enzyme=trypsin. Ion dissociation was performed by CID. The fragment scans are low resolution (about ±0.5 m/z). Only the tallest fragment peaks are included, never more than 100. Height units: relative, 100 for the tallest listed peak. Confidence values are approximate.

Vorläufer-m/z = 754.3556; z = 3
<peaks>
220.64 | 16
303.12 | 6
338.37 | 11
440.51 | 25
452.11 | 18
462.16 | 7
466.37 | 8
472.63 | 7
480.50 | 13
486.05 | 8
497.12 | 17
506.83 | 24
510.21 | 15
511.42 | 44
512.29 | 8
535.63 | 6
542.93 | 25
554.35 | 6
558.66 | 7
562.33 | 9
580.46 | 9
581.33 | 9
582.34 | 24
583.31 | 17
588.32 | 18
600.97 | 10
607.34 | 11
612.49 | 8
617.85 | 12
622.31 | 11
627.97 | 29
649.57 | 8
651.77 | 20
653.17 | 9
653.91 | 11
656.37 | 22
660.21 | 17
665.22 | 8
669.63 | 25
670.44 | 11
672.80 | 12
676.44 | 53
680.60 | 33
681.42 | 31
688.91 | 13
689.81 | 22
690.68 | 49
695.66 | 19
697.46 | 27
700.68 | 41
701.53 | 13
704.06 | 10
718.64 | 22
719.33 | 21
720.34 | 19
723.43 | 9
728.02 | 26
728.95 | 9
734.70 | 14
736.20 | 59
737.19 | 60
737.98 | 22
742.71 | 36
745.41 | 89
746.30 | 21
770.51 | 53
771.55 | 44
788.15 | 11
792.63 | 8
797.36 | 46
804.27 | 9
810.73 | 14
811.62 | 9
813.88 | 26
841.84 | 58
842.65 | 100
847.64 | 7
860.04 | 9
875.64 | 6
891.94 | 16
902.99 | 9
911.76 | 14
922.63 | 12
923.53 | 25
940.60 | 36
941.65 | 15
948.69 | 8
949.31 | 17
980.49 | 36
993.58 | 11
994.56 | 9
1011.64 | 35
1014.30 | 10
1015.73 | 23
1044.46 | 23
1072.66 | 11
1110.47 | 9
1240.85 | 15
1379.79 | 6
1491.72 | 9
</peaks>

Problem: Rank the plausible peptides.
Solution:
1) YAMNVGHQGEYAGITSAAHAGR (confident)

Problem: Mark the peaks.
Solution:
511.42	y5
512.29	y5 13C
562.33	b5-NH3
582.34	y6
676.44	y20^3+
689.81	b13^2+
770.51	y8
788.15	b15-H2O^2+
797.36	b15^2+
841.84	y17^2+
911.76	b18^2+
922.63	y10-H2O
923.53	y10-NH3
940.60	y10
941.65	y10 13C
948.69	y19^2+
1011.64	y11
1014.30	y20^2+
1015.73	b20^2+
1491.72	b14

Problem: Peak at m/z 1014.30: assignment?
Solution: The m/z 1014.30 peak is y20^2+, meaning the last 20 residues (MNVGHQGEYAGITSAAHAGR), charge 2+.